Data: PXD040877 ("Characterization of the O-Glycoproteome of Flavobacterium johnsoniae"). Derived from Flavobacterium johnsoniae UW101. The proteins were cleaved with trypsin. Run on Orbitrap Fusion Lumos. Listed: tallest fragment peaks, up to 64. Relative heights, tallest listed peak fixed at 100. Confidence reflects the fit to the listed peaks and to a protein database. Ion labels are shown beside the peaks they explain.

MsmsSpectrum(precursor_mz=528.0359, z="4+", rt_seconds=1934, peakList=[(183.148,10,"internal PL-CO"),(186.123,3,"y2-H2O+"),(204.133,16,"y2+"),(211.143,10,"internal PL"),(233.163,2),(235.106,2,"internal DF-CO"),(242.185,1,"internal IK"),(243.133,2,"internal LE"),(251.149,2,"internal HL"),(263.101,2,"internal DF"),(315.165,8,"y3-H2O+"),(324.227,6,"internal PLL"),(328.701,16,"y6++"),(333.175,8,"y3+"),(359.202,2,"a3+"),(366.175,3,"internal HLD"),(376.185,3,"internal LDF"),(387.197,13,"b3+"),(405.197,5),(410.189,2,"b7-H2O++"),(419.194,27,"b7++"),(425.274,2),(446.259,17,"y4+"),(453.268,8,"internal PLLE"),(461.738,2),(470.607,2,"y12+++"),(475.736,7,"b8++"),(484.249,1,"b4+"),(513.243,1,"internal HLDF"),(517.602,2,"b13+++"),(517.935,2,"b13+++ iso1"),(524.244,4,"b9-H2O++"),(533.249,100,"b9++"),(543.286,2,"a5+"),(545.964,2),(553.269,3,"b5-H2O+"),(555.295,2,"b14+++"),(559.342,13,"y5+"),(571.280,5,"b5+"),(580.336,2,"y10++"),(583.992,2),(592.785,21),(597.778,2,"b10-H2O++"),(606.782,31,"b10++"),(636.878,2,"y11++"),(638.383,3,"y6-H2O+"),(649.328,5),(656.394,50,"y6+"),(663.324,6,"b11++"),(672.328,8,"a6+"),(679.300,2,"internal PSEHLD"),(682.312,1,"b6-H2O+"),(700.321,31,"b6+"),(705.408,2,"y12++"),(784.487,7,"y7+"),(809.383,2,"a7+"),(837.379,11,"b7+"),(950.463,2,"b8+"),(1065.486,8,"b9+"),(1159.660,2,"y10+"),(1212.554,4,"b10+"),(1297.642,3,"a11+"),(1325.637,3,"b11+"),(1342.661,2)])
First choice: RTEPSEHLDFIKPLLEGK 0.99
Chemical formula: C95H153N25O29; Bonds covered: 14 of 17; Protein's organism: Flavobacterium johnsoniae; Neutral mass: 2108.114 Da; Residues the ladder does not order: R1-E3, G17-K18